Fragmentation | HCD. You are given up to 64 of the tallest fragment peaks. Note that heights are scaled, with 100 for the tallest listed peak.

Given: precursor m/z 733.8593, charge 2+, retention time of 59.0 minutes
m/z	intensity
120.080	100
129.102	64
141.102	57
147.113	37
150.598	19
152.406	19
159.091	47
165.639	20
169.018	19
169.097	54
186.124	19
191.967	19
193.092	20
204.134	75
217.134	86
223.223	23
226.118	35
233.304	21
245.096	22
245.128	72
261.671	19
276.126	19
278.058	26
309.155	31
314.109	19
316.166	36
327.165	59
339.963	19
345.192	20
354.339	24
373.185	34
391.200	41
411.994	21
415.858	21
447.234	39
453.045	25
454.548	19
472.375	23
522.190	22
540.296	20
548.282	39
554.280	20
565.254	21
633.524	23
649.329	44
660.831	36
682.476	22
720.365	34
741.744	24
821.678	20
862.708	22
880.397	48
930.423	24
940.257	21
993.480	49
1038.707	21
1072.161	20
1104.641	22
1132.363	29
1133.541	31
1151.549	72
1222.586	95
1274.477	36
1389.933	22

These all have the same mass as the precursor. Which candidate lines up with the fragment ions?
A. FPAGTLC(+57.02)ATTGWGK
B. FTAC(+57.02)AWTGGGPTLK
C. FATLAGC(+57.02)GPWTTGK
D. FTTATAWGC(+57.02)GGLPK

The answer is A.

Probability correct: 99%
Fragment ions: [(120.080, "immonium F"), (129.102, "y1-H2O"), (141.102, "PA-CO internal"), (147.113, "y1"), (159.091, "immonium W"), (169.097, "PA internal"), (186.124, "y2-H2O"), (204.134, "y2"), (217.134, "a2"), (226.118, "PAG internal"), (245.128, "b2"), (316.166, "b3"), (327.165, "PAGT internal"), (345.192, "a4"), (373.185, "b4"), (447.234, "y4"), (548.282, "y5"), (649.329, "y6"), (720.365, "y7"), (880.397, "y8"), (993.480, "y9"), (1133.541, "y11-H2O"), (1151.549, "y11"), (1222.586, "y12")]